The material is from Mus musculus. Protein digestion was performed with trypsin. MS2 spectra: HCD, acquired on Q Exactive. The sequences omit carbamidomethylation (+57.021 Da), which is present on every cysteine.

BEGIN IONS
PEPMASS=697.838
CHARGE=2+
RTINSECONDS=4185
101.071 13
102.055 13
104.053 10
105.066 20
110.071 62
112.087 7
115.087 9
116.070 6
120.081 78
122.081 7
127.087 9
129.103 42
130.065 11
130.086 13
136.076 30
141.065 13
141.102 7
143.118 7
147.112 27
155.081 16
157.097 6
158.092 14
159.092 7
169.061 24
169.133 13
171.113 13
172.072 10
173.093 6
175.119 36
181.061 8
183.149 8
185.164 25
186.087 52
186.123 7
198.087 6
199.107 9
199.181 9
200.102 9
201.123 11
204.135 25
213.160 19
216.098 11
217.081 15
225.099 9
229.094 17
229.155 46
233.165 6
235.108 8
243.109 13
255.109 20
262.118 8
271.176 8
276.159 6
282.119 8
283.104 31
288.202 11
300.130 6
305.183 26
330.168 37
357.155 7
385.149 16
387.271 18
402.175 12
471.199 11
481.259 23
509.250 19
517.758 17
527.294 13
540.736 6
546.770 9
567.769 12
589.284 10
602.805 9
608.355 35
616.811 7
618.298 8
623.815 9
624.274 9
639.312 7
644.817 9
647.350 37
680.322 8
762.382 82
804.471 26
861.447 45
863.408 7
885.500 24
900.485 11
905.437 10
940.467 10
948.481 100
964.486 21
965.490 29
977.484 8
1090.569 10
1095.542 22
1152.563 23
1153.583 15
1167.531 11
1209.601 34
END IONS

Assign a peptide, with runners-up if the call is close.
  ANGGFSVDMEVLR | 99%

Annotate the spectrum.
102.055 (imm E), 104.053 (imm M), 112.087 (imm R-17), 120.081 (imm F), 158.092 (a2), 169.061 (b2-17), 175.119 (y1), 186.087 (b2), 225.099 (b3-18), 229.094 (int. NGG), 243.109 (b3), 262.118 (int. GGF), 271.176 (y2-17), 282.119 (b4-18), 283.104 (b4-17), 288.202 (y2), 300.130 (b4), 387.271 (y3), 647.350 (y5), 762.382 (y6), 861.447 (y7), 948.481 (y8), 1095.542 (y9), 1152.563 (y10), 1209.601 (y11)

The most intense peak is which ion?
The ion at m/z 948.481 is y8, corresponding to the last 8 residues (SVDMEVLR), charge 1+.